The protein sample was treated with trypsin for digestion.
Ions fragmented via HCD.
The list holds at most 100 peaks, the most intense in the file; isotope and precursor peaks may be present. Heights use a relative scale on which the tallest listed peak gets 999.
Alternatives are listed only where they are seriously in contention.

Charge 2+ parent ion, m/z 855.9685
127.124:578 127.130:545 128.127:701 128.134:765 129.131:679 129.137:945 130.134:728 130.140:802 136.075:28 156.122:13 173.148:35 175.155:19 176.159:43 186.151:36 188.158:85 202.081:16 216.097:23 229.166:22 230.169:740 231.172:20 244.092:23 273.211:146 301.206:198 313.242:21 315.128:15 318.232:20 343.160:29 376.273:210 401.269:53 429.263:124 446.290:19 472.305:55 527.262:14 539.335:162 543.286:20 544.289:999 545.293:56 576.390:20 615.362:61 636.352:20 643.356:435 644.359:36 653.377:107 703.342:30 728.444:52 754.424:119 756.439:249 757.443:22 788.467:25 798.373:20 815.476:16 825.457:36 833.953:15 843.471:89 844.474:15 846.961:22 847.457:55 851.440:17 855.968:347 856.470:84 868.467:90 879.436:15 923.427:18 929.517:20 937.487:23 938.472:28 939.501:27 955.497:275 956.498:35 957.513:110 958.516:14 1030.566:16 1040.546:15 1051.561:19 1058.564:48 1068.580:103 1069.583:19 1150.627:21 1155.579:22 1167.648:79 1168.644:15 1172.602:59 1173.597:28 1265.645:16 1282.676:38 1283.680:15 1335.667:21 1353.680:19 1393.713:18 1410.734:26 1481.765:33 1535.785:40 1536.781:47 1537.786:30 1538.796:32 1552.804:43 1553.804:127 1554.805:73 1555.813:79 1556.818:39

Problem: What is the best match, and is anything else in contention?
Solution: [TMT6plex]-AQDVISNTNYK[TMT6plex] (0.99)

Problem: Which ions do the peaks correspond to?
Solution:
544.289  b3
129.137  reporter ion
130.140  reporter ion
128.134  reporter ion
230.169  tag ion
130.134  reporter ion
128.127  reporter ion
129.131  reporter ion
127.124  reporter ion
127.130  reporter ion
643.356  b4
855.968  parent^2+
955.497  y6
756.439  b5
376.273  y1
301.206  b1
539.335  y2
273.211  a1
429.263  b2
754.424  y4
957.513  b7
653.377  y3
1068.580  y7
868.467  y5
843.471  b6
856.470  parent^2+ iso1
1167.648  y8
615.362  a4
1172.602  b9
545.293  b3 iso1
847.457  parent-NH3^2+
401.269  a2
728.444  a5
1058.564  b8
1282.676  y9
644.359  b4 iso1
825.457  b6-H2O
956.498  y6 iso1
343.160  int(QDV)
938.472  y6-NH3
136.075  immonium Y
1173.597  b9 iso1
939.501  b7-H2O
1410.734  y10
244.092  int(QD)
216.097  int(NT)
937.487  y6-H2O
846.961  parent-H2O^2+
757.443  b5 iso1
1155.579  b9-NH3
1335.667  b10
1150.627  y8-NH3
231.172  tag ion iso1
636.352  y3-NH3
929.517  a7
1051.561  y7-NH3
1069.583  y7 iso1
1393.713  y10-NH3
851.440  y5-NH3
815.476  a6
202.081  int(SN)
1265.645  y9-NH3
1030.566  a8
844.474  b6 iso1
1168.644  y8 iso1
1283.680  y9 iso1
1040.546  b8-H2O
958.516  b7 iso1
527.262  b3-NH3

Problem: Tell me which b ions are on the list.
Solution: b1, b2, b3, b4, b5, b6, b7, b8, b9 and b10.

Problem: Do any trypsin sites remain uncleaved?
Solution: It has none.

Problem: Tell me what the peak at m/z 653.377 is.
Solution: You are looking at y3 at m/z 653.377, which corresponds to the last 3 residues (NYK), charge 1+.